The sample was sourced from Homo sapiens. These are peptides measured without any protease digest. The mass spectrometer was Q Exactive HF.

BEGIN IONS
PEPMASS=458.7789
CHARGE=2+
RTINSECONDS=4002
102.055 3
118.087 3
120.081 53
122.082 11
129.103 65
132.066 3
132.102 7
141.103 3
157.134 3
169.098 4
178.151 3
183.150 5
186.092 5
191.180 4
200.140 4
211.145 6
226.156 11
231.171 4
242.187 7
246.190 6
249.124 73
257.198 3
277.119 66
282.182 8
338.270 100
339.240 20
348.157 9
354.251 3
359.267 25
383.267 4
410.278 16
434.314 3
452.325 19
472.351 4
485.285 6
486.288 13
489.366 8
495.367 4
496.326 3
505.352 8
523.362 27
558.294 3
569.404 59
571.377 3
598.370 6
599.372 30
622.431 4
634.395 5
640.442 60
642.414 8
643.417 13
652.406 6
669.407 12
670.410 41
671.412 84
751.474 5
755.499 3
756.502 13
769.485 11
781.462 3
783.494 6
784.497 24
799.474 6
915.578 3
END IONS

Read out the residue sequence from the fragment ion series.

The 2+ precursor ion, m/z 458.7789, has neutral mass 915.543 Da.

y ladder, starting at 19.018 for water plus a proton, read from the C-terminus:
y1 118.087: +99.069 = V
y2 231.171: +113.084 = L/I
y3 359.267: +128.096 = K
y4 472.351: +113.084 = L/I
y5 569.404: +97.053 = P
y6 640.442: +71.038 = A
y7 769.485: +129.043 = E
MH+ exceeds the last y ion by 147.07, corresponding to F

Series: b; read from: N-terminus; start: a proton (1.007):
b2 277.119: +276.112 = perhaps E + F (order unknown)
b3 348.157: +71.038 = A
b5 558.294: +210.137 = perhaps L/I + P (order unknown)
b7 799.474: +241.180 = perhaps K + L/I (order unknown)
Final b -> MH+ less water: 99.07 = V

Spectrum assigned to FEAPIKLV (calc. 915.543 Da). The ladders do not distinguish L from I.

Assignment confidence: very strong, 99%
Labelled peaks: y(1) (118.087), y(2) (231.171), y(3) (359.267), y(4) (472.351), y(5) (569.404), y(6) (640.442), y(7) (769.485), b(2) (277.119), b(3) (348.157), b(5) (558.294), b(7) (799.474), y(7)-H2O (751.474), b(7)-H2O (781.462), a(2) (249.124), int(API) (282.182), int(PIK) (339.240), int(APIK) (410.278), int(PIKL) (452.325), immonium E (102.055), immonium F (120.081)